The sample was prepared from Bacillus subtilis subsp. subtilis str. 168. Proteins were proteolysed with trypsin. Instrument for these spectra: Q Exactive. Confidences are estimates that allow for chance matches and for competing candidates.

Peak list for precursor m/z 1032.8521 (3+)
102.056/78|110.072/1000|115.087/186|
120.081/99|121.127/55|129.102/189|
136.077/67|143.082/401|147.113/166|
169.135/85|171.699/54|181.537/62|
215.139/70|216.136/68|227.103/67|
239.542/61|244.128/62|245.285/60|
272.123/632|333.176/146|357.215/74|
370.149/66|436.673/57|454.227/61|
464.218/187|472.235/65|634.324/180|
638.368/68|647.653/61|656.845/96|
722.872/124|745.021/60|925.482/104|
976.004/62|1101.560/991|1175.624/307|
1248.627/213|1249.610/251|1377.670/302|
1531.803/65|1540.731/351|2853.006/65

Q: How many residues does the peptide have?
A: Length: 27 residues.

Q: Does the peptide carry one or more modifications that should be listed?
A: No, none to report.

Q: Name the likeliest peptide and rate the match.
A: AAEISKFDLVTHMIYEFPELQGIMGEK [0.99]

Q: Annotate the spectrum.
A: 110.072 is immonium H | 1101.560 is y10 | 272.123 is b3 | 143.082 is b2 | 1540.731 is y13 | 1175.624 is b11 | 1377.670 is y12 | 1248.627 is y11 | 129.102 is y1-H2O | 464.218 is y4 | 115.087 is a2 | 634.324 is y6 | 147.113 is y1 | 333.176 is y3 | 120.081 is immonium F | 656.845 is b12^2 | 102.056 is immonium E | 216.136 is internal-SK | 136.077 is immonium Y | 227.103 is internal-PE | 472.235 is b5 | 244.128 is a3 | 454.227 is b5-H2O

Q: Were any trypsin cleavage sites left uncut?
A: 1 (after K6).